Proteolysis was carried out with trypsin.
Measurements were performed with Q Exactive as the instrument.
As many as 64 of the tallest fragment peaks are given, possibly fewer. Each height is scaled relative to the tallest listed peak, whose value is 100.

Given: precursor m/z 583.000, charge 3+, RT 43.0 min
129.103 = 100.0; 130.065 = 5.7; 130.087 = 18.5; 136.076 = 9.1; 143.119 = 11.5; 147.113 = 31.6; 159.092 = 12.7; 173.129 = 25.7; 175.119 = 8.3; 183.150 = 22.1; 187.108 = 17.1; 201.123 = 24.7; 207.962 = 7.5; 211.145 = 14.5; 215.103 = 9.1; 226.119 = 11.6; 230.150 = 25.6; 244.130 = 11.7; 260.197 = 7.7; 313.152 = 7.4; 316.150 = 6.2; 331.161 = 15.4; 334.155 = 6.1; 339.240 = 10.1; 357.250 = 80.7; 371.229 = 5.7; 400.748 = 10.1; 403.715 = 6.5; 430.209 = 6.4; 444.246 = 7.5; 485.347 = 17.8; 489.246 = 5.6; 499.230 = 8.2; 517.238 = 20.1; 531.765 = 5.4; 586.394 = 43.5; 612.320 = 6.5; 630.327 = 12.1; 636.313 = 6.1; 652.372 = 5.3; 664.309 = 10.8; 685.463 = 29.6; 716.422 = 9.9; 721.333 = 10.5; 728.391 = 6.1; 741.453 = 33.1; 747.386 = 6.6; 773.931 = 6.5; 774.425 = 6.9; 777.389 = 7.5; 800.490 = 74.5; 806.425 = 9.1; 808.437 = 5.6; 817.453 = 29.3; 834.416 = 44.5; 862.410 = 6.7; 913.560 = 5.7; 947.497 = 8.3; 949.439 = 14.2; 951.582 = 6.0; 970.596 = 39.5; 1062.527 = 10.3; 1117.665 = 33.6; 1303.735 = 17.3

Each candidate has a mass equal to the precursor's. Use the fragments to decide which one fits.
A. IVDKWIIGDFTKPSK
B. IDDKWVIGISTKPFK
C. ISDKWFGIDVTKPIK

Choose C, ISDKWFGIDVTKPIK. Totals of matched b and y ions: 3 for A, 2 for B and 24 for C.

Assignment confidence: high, 99%
Interpreted peaks: y1 147.113; y2 260.197; y3 357.250; y4 485.347; y5 586.394; y6 685.463; y7 800.490; y7 2+ 400.748; y9 970.596; y10 1117.665; y11 1303.735; y11 2+ 652.372; y12 2+ 716.422; y13 2+ 773.931; y14 2+ 817.453; b2 201.123; b3 316.150; b4 444.246; b5 630.327; b6 777.389; b7 834.416; b8 947.497; b9 1062.527; b9 2+ 531.765; y1-H2O 129.103; y1-NH3 130.087; y3-H2O 339.240; b5-H2O 612.320; a2 173.129; a7 806.425; internal-PI-CO 183.150; internal-DV-CO 187.108; internal-PI 211.145; internal-DV 215.103; internal-TK 230.150; internal-DK 244.130; internal-SDK-H2O 313.152; internal-SDK 331.161; internal-WF 334.155; internal-DKW 430.209; internal-SDKW 517.238; Imm-W 159.092